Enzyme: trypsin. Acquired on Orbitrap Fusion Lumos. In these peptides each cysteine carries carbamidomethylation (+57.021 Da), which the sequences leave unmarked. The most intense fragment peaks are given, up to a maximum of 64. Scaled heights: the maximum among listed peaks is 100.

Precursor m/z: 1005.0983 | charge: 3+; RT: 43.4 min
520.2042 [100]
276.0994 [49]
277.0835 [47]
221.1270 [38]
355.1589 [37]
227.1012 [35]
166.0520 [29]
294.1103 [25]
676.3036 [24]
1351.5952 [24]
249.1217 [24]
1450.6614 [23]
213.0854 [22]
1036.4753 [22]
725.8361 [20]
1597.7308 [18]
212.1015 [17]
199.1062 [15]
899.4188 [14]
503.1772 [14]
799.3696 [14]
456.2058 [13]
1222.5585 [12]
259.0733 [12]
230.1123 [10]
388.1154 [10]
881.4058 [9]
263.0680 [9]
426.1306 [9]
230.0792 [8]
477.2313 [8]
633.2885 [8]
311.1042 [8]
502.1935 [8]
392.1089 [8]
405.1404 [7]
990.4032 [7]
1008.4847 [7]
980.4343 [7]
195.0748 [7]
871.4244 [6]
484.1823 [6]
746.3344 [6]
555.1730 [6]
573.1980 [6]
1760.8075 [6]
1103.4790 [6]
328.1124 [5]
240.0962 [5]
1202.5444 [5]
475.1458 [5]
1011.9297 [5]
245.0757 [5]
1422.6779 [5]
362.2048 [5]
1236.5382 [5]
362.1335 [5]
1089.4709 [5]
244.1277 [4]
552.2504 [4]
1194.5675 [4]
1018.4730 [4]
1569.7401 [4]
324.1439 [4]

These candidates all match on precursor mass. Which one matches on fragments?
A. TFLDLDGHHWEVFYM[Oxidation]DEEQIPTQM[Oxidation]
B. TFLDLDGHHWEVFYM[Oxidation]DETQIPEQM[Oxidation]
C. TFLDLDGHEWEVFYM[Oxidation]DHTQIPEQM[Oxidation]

(B)

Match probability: 99%
Fragment matches:
| m/z | ion |
|---|---|
| 166.0520 | y1 |
| 199.1062 | PE-CO internal |
| 221.1270 | a2 |
| 227.1012 | PE internal |
| 230.1123 | y2-CH4SO |
| 245.0757 | DE internal |
| 249.1217 | b2 |
| 263.0680 | M[Oxidation]D internal |
| 276.0994 | y2-H2O |
| 277.0835 | y2-NH3 |
| 294.1103 | y2 |
| 311.1042 | YM[Oxidation] internal |
| 324.1439 | HW internal |
| 355.1589 | PEQ internal |
| 362.2048 | b3 |
| 392.1089 | M[Oxidation]DE internal |
| 405.1404 | y3-H2O |
| 426.1306 | YM[Oxidation]D internal |
| 456.2058 | y4-CH4SO |
| 477.2313 | b4 |
| 502.1935 | y4-H2O |
| 503.1772 | y4-NH3 |
| 520.2042 | y4 |
| 552.2504 | HWEV internal |
| 555.1730 | YM[Oxidation]DE internal |
| 573.1980 | FYM[Oxidation]D internal |
| 633.2885 | y5 |
| 676.3036 | b11(2+) |
| 725.8361 | b12(2+) |
| 799.3696 | b13(2+) |
| 871.4244 | a8 |
| 881.4058 | b8-H2O |
| 899.4188 | b8 |
| 1008.4847 | a9 |
| 1011.9297 | b16(2+) |
| 1018.4730 | b9-H2O |
| 1036.4753 | b9 |
| 1194.5675 | a10 |
| 1222.5585 | b10 |
| 1351.5952 | b11 |
| 1422.6779 | a12 |
| 1450.6614 | b12 |
| 1569.7401 | a13 |
| 1597.7308 | b13 |
| 1760.8075 | b14 |